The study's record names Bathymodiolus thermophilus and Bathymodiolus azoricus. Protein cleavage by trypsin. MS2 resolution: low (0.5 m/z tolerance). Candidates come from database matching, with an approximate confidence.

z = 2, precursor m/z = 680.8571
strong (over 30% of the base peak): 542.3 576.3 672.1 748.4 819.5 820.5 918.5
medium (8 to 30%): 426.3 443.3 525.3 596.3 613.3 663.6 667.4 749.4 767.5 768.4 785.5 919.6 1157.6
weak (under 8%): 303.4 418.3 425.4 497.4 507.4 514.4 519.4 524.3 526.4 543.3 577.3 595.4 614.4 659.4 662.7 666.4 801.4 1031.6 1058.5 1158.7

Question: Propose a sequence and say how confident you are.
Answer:
1. SGANLVAATGTDVGK [very strong, 99%]

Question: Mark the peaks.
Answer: 303.4 [y3] | 418.3 [y4] | 519.4 [y5] | 576.3 [y6] | 748.4 [y8] | 819.5 [y9] | 918.5 [y10] | 1031.6 [y11] | 443.3 [b5] | 542.3 [b6] | 613.3 [b7] | 785.5 [b9] | 1058.5 [b12] | 1157.6 [b13] | 659.4 [y7-H2O] | 801.4 [y9-H2O] | 507.4 [y11-H2O++] | 426.3 [b5-NH3] | 524.3 [b6-H2O] | 525.3 [b6-NH3] | 595.4 [b7-H2O] | 596.3 [b7-NH3] | 666.4 [b8-H2O] | 667.4 [b8-NH3] | 767.5 [b9-H2O] | 768.4 [b9-NH3] | 514.4 [a6] | 672.1 [p-H2O++] | 526.4 [b6-NH3 iso1] | 543.3 [b6 iso1] | 577.3 [y6 iso1] | 614.4 [b7 iso1] | 749.4 [y8 iso1] | 820.5 [y9 iso1] | 919.6 [y10 iso1] | 1158.7 [b13 iso1]

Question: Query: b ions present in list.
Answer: b5, b6, b7, b9, b12 and b13.

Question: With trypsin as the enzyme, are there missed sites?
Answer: It has none.

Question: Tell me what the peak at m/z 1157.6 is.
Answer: What appears at m/z 1157.6 is b13, namely the first 13 residues (SGANLVAATGTDV), charge 1+.